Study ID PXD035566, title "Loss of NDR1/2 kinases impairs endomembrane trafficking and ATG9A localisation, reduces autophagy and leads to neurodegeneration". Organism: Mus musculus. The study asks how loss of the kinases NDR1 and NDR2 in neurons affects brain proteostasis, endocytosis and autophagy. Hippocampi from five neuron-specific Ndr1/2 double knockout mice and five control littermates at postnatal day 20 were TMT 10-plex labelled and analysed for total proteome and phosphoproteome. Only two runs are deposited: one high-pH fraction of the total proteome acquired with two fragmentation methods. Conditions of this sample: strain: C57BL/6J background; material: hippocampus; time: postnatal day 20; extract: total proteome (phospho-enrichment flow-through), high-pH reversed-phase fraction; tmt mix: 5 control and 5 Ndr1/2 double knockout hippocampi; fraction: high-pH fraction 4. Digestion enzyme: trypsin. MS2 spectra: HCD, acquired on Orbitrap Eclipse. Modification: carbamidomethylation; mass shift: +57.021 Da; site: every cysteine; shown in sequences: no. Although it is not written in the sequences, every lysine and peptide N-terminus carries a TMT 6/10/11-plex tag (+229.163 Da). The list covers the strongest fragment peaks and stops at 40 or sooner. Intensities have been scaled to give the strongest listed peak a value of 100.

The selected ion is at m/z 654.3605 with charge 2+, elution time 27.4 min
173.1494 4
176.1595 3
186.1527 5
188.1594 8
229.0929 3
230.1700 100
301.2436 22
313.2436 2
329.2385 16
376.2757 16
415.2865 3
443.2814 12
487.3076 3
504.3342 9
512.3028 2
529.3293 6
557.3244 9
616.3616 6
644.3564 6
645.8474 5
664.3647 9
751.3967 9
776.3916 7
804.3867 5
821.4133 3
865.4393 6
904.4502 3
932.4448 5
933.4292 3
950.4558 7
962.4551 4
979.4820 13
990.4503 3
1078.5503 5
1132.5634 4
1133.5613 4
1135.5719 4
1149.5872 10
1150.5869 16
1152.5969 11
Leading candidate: VNNSCQK [firm]
Modified residues: only the fixed ones | Monoisotopic mass: 1306.7069 Da | Precursor error: -0.4 ppm | Share of listed intensity explained: 74% | Bond coverage: 6 of 6 | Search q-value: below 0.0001 | Organism: Mus musculus | Observed mass: 1306.706 Da
Explained peaks:
mz,ion
376.28,y1
504.33,y2
664.36,y3
751.40,y4
865.44,y5
979.48,y6
329.24,b1
443.28,b2
557.32,b3
644.36,b4
804.39,b5
932.44,b6
487.31,y2-NH3
962.46,y6-NH3
301.24,a1
415.29,a2
529.33,a3
616.36,a4
776.39,a5
904.45,a6
645.85,prec-NH3++
229.09,NN internal
230.17,tag ion